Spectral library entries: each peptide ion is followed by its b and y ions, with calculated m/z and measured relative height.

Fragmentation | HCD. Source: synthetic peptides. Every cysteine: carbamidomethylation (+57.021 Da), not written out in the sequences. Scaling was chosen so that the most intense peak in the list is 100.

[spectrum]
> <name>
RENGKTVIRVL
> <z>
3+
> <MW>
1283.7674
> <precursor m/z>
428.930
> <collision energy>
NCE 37
mass, RA, ion
132.102, 36, y1
231.170, 6, y2
286.151, 24, b2
343.683, 12, b6^2
387.271, 35, y3
400.194, 27, b3
457.215, 57, b4
500.355, 100, y4
585.310, 54, b5
599.424, 84, y5
700.472, 88, y6

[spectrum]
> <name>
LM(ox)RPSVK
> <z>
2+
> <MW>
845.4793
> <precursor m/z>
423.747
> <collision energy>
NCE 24
mass, RA, ion
147.113, 83, y1
246.181, 9, y2
261.127, 5, b2
301.160, 5, b5^2
333.213, 3, y3
350.694, 6, b6^2
367.205, 15, y6^2
417.228, 15, b3
430.266, 18, y4
586.367, 23, y5
601.313, 17, b5
700.381, 100, b6
733.403, 16, y6

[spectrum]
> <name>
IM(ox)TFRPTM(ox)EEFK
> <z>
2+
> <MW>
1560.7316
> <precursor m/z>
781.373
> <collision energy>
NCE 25
mass, RA, ion
147.113, 33, y1
261.127, 12, b2
294.181, 100, y2
362.174, 3, b3
423.224, 15, y3
505.744, 3, b8^2
552.266, 7, y4
570.265, 6, b9^2
600.790, 3, y9^2
634.786, 35, b10^2
651.313, 8, y10^2
665.344, 14, b5
699.302, 4, y5
708.320, 10, b11^2
724.831, 8, y11^2
863.444, 4, b7
897.402, 14, y7
1010.480, 5, b8
1053.503, 2, y8
1139.522, 12, b9
1200.572, 2, y9
1268.565, 54, b10
1301.620, 9, y10
1415.633, 24, b11

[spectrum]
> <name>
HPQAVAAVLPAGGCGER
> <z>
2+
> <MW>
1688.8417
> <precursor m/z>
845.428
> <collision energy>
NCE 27
mass, RA, ion
175.119, 8, y1
235.119, 100, b2
363.178, 3, b3
434.215, 8, b4
533.283, 13, b5
604.320, 9, b6
635.257, 2, y6
675.357, 9, b7
706.294, 3, y7
728.372, 4, y15^2
774.426, 11, b8
776.899, 55, y16^2
803.346, 66, y8
887.510, 18, b9
916.431, 34, y9
1015.499, 23, y10
1086.536, 26, y11
1157.573, 38, y12
1256.642, 18, y13
1327.679, 36, y14
1455.737, 60, y15
1552.790, 8, y16

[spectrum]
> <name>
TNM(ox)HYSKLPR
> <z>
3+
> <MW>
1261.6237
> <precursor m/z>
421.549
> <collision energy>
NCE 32
mass, RA, ion
136.589, 1, y2^2
175.119, 29, y1
193.132, 2, y3^2
216.098, 13, b2
257.179, 3, y4^2
272.172, 100, y2
300.695, 6, y5^2
363.133, 2, b3
382.227, 11, y6^2
385.256, 53, y3
450.756, 56, y7^2
500.192, 5, b4
513.351, 26, y4
524.274, 24, y8^2
581.295, 26, y9^2
600.383, 68, y5
763.446, 67, y6
900.505, 18, y7

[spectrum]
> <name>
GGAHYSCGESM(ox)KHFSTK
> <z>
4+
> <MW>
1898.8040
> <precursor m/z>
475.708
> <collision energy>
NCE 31
mass, RA, ion
115.050, 8, b2
147.113, 18, y1
248.160, 9, y2
287.124, 11, b6^2
310.164, 5, y5^2
323.146, 13, b4
327.832, 7, y8^3
335.193, 16, y3
367.140, 5, b7^2
389.854, 7, y10^3
443.197, 19, y11^3
447.729, 5, y7^2
482.261, 22, y4
486.210, 15, b5
491.245, 66, y8^2
555.766, 17, y9^2
572.249, 14, y14^3
573.242, 29, b6
584.277, 100, y10^2
595.928, 19, y15^3
614.935, 17, y16^3
619.320, 23, y5
664.292, 16, y11^2
707.808, 11, y12^2
733.272, 9, b7
747.415, 8, y6
789.340, 12, y13^2
790.294, 12, b8

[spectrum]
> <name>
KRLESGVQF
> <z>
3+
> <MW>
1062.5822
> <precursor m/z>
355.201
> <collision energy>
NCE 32
mass, RA, ion
166.086, 100, y1
336.195, 12, b6^2
527.330, 9, b4
614.362, 8, b5
671.383, 100, b6
770.452, 8, b7

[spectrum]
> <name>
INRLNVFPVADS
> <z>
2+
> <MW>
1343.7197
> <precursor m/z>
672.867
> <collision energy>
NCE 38
mass, RA, ion
106.050, 23, y1
221.077, 46, y2
228.134, 9, b2
292.114, 11, y3
355.719, 12, b6^2
384.235, 21, b3
391.182, 4, y4
429.253, 8, b7^2
477.780, 8, b8^2
488.235, 35, y5
497.319, 5, b4
611.362, 36, b5
635.304, 4, y6
710.431, 70, b6
857.499, 100, b7
954.552, 4, b8
1053.620, 13, b9
1117.600, 1, y10
1124.657, 5, b10
1231.643, 1, y11
1239.684, 1, b11

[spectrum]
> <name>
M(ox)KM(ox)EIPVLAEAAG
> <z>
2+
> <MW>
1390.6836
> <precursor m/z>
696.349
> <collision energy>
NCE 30
mass, RA, ion
147.076, 13, y2
218.114, 13, y3
276.138, 6, b2
347.156, 6, y4
381.680, 15, b6^2
418.193, 4, y5
423.173, 2, b3
431.214, 32, b7^2
487.756, 79, b8^2
523.275, 100, b9^2
552.216, 9, b4
587.796, 56, b10^2
623.315, 9, b11^2
658.833, 1, b12^2
665.300, 73, b5
727.398, 16, y8
762.352, 2, b6
861.421, 51, b7
974.505, 29, b8
1045.542, 14, b9
1174.585, 7, b10
1245.622, 2, b11